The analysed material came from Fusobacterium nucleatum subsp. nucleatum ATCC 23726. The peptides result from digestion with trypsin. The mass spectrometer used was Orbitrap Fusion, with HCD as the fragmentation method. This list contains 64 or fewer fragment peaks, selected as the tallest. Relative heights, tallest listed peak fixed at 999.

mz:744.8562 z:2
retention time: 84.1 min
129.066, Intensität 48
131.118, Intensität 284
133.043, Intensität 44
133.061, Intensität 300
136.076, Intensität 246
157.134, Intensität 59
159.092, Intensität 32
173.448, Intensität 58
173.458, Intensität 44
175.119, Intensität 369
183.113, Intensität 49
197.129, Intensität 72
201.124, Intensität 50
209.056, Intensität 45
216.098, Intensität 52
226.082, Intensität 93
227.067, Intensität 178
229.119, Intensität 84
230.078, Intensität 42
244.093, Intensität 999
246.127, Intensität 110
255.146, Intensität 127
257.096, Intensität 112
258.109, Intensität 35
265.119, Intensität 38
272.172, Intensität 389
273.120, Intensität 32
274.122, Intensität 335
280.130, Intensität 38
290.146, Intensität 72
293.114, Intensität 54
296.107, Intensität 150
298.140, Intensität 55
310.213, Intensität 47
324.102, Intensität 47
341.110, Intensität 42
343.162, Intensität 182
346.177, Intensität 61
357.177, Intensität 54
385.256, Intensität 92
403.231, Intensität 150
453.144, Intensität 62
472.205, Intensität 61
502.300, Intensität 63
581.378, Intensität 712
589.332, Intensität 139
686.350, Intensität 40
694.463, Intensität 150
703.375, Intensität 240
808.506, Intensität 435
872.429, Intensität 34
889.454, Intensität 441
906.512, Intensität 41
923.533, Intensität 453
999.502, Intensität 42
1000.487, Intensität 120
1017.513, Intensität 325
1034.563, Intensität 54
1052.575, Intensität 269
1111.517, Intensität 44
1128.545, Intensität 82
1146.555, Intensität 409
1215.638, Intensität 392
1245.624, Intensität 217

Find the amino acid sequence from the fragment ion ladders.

The neutral mass calculated from the precursor m/z 744.8562 and charge 2+ is 1487.698 Da.

For the y series, read from the C-terminus and start from water plus a proton (19.018):
y1 175.119: +156.101 = R
y2 290.146: +115.027 = D
y3 403.231: +113.085 = L/I
y4 502.300: +99.069 = V
y5 589.332: +87.032 = S
y6 703.375: +114.043 = N
y7 889.454: +186.079 = W
y8 1017.513: +128.059 = Q
y9 1146.555: +129.042 = E
y10 1245.624: +99.069 = V
Taking the last y ion from MH+ leaves 243.08 = possibly D + Q, or E + N, or G + W (order not shown)

b ladder as read from the N-terminus, with a proton (1.007) as the base:
b2 244.093: +243.086 = possibly D + Q, or E + N, or G + W (order not shown)
b3 343.162: +99.069 = V
b4 472.205: +129.043 = E

Partial sequence: <gap 243.086>VEQWNSVLDR. Any L could be I.

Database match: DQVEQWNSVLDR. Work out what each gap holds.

Gap 243.086 -> DQ (243.086)
The peptide's calculated mass is 1487.700 Da.

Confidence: 0.99
Matched peaks: 159.092 = Imm-W | 175.119 = y1+ | 201.124 = int VE-CO | 216.098 = a2+ | 226.082 = b2-H2O+ | 227.067 = b2-NH3+ | 229.119 = int VE | 244.093 = b2+ | 258.109 = int EQ | 273.120 = y2-NH3+ | 290.146 = y2+ | 343.162 = b3+ | 357.177 = int QVE | 403.231 = y3+ | 472.205 = b4+ | 502.300 = y4+ | 589.332 = y5+ | 686.350 = y6-NH3+ | 703.375 = y6+ | 872.429 = y7-NH3+ | 889.454 = y7+ | 999.502 = y8-H2O+ | 1000.487 = y8-NH3+ | 1017.513 = y8+ | 1128.545 = y9-H2O+ | 1146.555 = y9+ | 1245.624 = y10+
Likely also present: LC(+57.02)YENNIPVIPR [z=2] - 272.172 = y2+ | 274.122 = b2+ | 385.256 = y3+ | 581.378 = y5+ | 694.463 = y6+ | 808.506 = y7+